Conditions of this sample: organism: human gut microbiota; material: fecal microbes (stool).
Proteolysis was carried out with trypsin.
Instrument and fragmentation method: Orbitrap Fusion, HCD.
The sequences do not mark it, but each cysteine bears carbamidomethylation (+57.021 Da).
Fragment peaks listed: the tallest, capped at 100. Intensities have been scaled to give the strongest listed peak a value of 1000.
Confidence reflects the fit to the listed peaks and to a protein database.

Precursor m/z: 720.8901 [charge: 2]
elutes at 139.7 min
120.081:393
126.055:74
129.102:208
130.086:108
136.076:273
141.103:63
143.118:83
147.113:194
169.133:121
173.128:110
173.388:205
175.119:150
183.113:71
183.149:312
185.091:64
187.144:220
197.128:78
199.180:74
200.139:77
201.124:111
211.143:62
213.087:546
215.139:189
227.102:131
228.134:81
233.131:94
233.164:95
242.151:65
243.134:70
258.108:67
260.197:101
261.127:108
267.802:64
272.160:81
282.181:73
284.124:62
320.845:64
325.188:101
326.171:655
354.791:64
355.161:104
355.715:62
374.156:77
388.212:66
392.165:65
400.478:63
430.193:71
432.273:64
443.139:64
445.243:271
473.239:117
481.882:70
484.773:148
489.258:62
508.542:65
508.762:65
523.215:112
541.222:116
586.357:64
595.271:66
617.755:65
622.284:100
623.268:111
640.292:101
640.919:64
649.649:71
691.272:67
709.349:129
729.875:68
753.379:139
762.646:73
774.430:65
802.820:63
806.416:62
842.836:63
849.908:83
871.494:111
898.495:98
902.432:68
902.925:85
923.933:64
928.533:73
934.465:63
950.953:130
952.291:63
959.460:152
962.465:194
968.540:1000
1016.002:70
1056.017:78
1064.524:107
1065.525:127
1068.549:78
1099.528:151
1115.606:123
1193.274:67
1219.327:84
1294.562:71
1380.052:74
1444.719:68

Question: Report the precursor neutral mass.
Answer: Applying (m/z − 1.00728) × 2 yields 1439.766 Da.

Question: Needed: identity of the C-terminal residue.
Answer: Lysine [K].

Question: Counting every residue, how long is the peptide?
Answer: A total of 13 residues.

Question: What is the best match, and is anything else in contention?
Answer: PDLFPPGQITDLK [99%]

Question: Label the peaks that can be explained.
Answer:
imm F	120.081
y1-H2O	129.102
y1-NH3	130.086
y1	147.113
a2	185.091
b2	213.087
y2	260.197
b3	326.171
a4	445.243
b4	473.239
y9++	484.773
y7	774.430
y8	871.494
y9	968.540
y10	1115.606